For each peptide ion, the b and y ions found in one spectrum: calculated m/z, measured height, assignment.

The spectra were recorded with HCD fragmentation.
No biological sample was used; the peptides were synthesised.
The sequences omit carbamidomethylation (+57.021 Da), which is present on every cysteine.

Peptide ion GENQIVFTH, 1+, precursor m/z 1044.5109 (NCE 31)
<peaks>
156.077  870 (y1)
187.071  70 (b2)
257.124  670 (y2)
301.114  270 (b3)
404.193  1000 (y3)
429.173  630 (b4)
503.261  730 (y4)
542.257  490 (b5)
616.345  150 (y5)
641.325  300 (b6)
788.394  100 (b7)
</peaks>

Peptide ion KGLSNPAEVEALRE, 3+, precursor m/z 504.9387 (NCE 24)
<peaks>
148.060  370 (y1)
299.171  300 (b6++)
304.162  130 (y2)
309.166  30 (y5++)
334.690  390 (b7++)
358.701  220 (y6++)
386.240  10 (b4)
399.211  330 (b8++)
417.246  210 (y3)
423.222  40 (y7++)
448.745  120 (b9++)
488.283  610 (y4)
500.283  1000 (b5)
507.267  70 (y9++)
513.267  110 (b10++)
548.785  40 (b11++)
564.288  10 (y10++)
617.325  870 (y5)
668.373  310 (b7)
716.394  470 (y6)
797.415  740 (b8)
845.436  590 (y7)
896.484  140 (b9)
916.473  20 (y8)
1025.526  20 (b10)
</peaks>

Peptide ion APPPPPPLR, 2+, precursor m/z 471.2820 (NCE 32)
<peaks>
169.097  290 (b2)
175.119  50 (y1)
241.658  30 (y4++)
266.150  60 (b3)
290.184  140 (y5++)
338.711  250 (y6++)
385.256  10 (y3)
387.237  250 (y7++)
435.763  110 (y8++)
482.309  80 (y4)
579.361  300 (y5)
676.414  460 (y6)
773.467  1000 (y7)
</peaks>